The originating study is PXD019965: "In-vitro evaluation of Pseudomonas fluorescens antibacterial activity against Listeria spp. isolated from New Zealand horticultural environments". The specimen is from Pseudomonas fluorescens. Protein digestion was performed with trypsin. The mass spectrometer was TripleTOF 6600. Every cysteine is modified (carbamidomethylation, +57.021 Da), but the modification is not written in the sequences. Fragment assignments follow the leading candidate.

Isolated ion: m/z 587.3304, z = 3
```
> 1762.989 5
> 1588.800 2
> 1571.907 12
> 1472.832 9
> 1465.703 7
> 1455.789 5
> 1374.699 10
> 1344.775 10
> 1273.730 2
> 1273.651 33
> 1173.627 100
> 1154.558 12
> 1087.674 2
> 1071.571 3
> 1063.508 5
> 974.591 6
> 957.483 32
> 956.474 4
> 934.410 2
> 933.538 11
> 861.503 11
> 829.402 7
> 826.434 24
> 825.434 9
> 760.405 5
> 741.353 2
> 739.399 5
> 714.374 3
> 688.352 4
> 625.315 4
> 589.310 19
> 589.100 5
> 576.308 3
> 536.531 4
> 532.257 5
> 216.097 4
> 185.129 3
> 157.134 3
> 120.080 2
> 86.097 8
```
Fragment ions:
mz,ion
861.50,y8+
974.59,y9+ +I
1087.67,y10+ +I
1273.73,y12+ +GE
1344.78,y13+ +A
1472.83,y14+ +Q
1571.91,y15+ +V
86.10,Imm-L/I
Top hit: TSVQAGEIIDTAVLSKK 90%
Mods: none | Elemental formula: C76H134N20O27 | Calculated monoisotopic mass: 1758.9727 Da | Precursor error: -1.9 ppm | Stretches of unproven order: T1-S2, G6-E7, D10-K17